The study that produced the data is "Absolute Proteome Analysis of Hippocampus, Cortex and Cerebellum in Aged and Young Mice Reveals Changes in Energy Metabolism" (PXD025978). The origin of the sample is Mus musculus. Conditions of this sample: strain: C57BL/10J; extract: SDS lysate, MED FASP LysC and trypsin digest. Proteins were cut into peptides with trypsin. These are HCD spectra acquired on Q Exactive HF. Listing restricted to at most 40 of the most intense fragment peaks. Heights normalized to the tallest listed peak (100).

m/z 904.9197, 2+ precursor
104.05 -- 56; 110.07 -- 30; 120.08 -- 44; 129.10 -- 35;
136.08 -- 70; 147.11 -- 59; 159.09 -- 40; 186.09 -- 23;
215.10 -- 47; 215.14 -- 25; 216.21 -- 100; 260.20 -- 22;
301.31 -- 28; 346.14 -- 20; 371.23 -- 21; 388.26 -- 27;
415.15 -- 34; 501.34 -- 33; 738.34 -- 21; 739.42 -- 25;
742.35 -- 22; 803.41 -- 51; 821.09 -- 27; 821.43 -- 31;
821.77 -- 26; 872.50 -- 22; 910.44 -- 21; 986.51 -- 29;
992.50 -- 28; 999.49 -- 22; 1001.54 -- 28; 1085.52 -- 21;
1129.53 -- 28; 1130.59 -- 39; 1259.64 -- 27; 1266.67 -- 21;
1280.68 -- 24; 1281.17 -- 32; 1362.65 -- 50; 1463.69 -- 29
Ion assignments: 104.05 imm. M, 129.10 y1-H2O+, 147.11 y1+, 215.10 b2+, 260.20 y2+, 346.14 b3+, 371.23 y3-NH3+, 388.26 y3+, 501.34 y4+, 872.50 y7+, 1001.54 y8+, 1130.59 y9+, 1259.64 y10+, 1362.65 y11+, 1463.69 y12+
Sequences that fit:
- VDMTCEEEEELLQLK, probability 0.99
Chemical formula: C75H125N17O30S2
Precursor error: +1.6 ppm
Share of listed intensity explained: 38%
Protein's organism: Mus musculus
Neutral mass: 1807.825 Da